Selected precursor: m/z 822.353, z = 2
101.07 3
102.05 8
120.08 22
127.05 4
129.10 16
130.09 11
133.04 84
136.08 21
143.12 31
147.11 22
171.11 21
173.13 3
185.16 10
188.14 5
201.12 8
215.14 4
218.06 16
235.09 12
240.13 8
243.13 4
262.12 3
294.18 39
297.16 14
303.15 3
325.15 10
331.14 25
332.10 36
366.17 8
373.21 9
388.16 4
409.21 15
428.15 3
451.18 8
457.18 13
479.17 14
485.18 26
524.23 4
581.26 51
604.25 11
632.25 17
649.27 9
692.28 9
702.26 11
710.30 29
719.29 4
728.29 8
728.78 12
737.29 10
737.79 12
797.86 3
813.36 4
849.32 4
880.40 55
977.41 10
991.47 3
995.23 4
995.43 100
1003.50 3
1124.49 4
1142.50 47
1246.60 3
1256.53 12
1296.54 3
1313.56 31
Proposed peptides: {"GLC(+57.02)GNFN(+0.98)GLEGDDFK": "secure"}
Molecular formula: C70H102N18O26S
Calculated mass: 1642.6933 Da
Bonds covered: 12 of 14
Source protein: Mucin-2 (MUC2, Q02817)
Residues: 526-540
Species: Homo sapiens
Assignments: imm E = 102.05 | imm F = 120.08 | y1-H2O = 129.10 | y1-NH3 = 130.09 | imm C(cam) = 133.04 | a2 = 143.12 | y1 = 147.11 | b2 = 171.11 | internal-LE-CO = 215.14 | internal-C(+57.02)G = 218.06 | internal-LE = 243.13 | internal-NF = 262.12 | y2 = 294.18 | a3 = 303.15 | b3 = 331.14 | internal-C(+57.02)GN = 332.10 | b4 = 388.16 | y3 = 409.21 | internal-C(+57.02)GNF = 479.17 | b5-NH3 = 485.18 | y4 = 524.23 | y5 = 581.26 | b6-NH3 = 632.25 | b6 = 649.27 | y6-H2O = 692.28 | y6 = 710.30 | y13-H2O 2+ = 728.29 | y13-NH3 2+ = 728.78 | y13 2+ = 737.29 | y13 2+ iso1 = 737.79 | y8 = 880.40 | y9-H2O = 977.41 | y9 = 995.43 | y10-H2O = 1124.49 | y10 = 1142.50 | y11 = 1256.53 | y12-NH3 = 1296.54 | y12 = 1313.56

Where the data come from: In terms of species, the sample is from Homo sapiens. Fragmentation: HCD.